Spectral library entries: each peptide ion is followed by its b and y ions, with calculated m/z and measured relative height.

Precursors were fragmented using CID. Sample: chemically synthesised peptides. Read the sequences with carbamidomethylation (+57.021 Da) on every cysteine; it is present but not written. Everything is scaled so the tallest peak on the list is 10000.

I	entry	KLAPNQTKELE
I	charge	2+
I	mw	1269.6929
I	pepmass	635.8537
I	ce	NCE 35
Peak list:
242.186 500 b2
261.145 800 y2
313.223 2000 b3
390.187 200 y3
441.264 400 b8++
479.746 1100 y8++
505.785 2700 b9++
515.264 1200 y9++
518.282 600 y4
524.319 400 b5
562.327 10000 b10++
571.806 1500 y10++
619.330 1300 y5
652.378 700 b6
747.388 200 y6
753.425 1500 b7
861.431 300 y7
881.520 2600 b8
958.484 6401 y8
1010.563 1400 b9
1029.521 3799 y9
1123.647 200 b10
1142.605 1700 y10
END

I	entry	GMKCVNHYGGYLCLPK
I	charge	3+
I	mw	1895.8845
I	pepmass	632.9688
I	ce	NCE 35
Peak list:
179.128 300 y3++
189.069 100 b2
244.166 1600 y2
259.144 200 y4++
315.686 100 y5++
357.250 600 y3
397.217 200 y6++
414.186 3799 b7++
454.239 300 y8++
477.195 1801 b4
495.718 6099 b8++
517.280 1000 y4
524.229 1000 b9++
535.771 900 y9++
552.739 600 b10++
576.263 1600 b5
604.300 4700 y10++
661.322 1300 y11++
690.306 1400 b6
710.856 1100 y12++
770.828 1400 b13++
790.871 9702 y13++
793.428 900 y6
827.365 5698 b7
850.449 2000 y7
854.919 5000 y14++
875.897 300 b15++
907.471 10000 y8
920.439 100 y15++
990.428 300 b8
1047.450 100 b9
1070.534 2900 y9
1321.636 100 y11
END

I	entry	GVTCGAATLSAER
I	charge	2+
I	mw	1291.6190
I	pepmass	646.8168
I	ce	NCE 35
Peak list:
258.145 400 b3
304.162 500 y2
375.199 1700 y3
418.175 400 b4
438.233 100 y9++
462.231 5200 y4
475.197 500 b5
518.248 2400 y10++
546.234 1400 b6
568.772 10000 y11++
575.315 3000 y5
617.271 1899 b7
618.306 5400 y12++
676.362 4099 y6
718.319 1000 b8
747.400 4700 y7
818.437 1300 y8
831.403 1700 b9
875.458 3799 y9
918.435 1100 b10
989.472 200 b11
1035.489 1600 y10
1118.515 500 b12
1136.536 400 y11
END

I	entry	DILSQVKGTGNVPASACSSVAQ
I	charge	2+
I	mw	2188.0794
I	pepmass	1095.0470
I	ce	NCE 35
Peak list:
557.293 600 b5
651.277 200 y6
656.361 700 b6
784.456 400 b7
809.346 200 y8
841.478 200 b8
880.933 200 y18++
924.449 400 y19++
936.960 100 b19++
942.525 700 b9
977.436 10000 y10
980.991 300 y20++
986.494 700 b20++
999.547 300 b10
1022.012 800 b21++
1076.504 1100 y11
1113.590 500 b11
1190.547 200 y12
1212.658 5400 b12
1247.568 600 y13
1348.616 100 y14
1380.748 300 b14
1405.638 800 y15
1467.780 200 b15
1533.733 300 y16
1538.817 500 b16
1632.801 200 y17
1698.848 200 b17
END

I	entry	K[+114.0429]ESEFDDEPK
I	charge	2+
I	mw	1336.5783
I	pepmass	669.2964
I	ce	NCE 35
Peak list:
244.166 1899 y2
372.188 2100 b2
373.208 900 y3
459.220 600 b3
488.235 2200 y4
588.262 800 b4
603.262 1500 y5
735.331 500 b5
750.330 1899 y6
850.358 1700 b6
879.373 1300 y7
965.385 1700 b7
966.405 10000 y8
1094.427 2800 b8
1095.448 1801 y9
END

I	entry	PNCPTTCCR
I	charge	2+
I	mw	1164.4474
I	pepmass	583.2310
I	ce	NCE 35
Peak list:
212.103 1700 b2
335.150 300 y2
372.134 3999 b3
397.668 500 y6++
469.186 500 b4
477.683 1500 y7++
495.180 800 y3
534.705 800 y8++
570.234 200 b5
596.228 900 y4
671.282 100 b6
697.276 600 y5
794.328 10000 y6
954.359 3501 y7
1068.402 400 y8
END